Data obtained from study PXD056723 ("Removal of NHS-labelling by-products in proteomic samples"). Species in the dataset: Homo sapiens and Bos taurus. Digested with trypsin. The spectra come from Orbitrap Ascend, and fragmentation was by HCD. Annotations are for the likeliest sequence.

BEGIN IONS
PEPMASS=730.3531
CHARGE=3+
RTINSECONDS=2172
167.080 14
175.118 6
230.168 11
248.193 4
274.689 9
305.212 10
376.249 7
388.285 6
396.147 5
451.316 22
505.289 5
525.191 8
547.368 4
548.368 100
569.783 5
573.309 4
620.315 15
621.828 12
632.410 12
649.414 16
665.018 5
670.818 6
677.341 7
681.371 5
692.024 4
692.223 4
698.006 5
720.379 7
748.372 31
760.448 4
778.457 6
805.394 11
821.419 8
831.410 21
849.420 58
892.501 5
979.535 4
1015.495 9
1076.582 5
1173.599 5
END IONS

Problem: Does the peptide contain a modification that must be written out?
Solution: Yes. To report: a TMTpro tag on the N-terminus, phosphorylation on S8 and a TMTpro tag on K15.

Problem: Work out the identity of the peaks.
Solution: {"451.316": "y1 +K(tmtpro)", "548.368": "y2 +P", "274.689": "y2^2", "649.414": "y3 +T", "778.457": "y4 +E", "892.501": "y5 +N", "979.535": "y6 +S", "1076.582": "y7 +P", "670.818": "y9^2 +PS(ph)", "376.249": "b1 +(tmtpro)-A", "505.289": "b2 +E", "620.315": "b3 +D", "677.341": "b4 +G", "748.372": "b5 +A", "849.420": "b6 +T", "760.448": "y4-18", "573.309": "y8-98^2", "621.828": "y9-98^2", "831.410": "b6-18", "1015.495": "b8-98", "720.379": "a5", "692.223": "PS(ph)PSNE internal", "305.212": "whole tag"}

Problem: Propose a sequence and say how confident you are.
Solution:
1) (tmtpro)-AEDGATPS(ph)PSNETPK(tmtpro) (99%)

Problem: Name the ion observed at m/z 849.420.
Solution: m/z 849.420 is due to b6, that is, the first 6 residues (AEDGAT), charge 1+.

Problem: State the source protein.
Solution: Myristoylated alanine-rich C-kinase substrate (MARCKS, P29966, Homo sapiens), residues 138 to 152 (other genes whose proteins hold it: 1).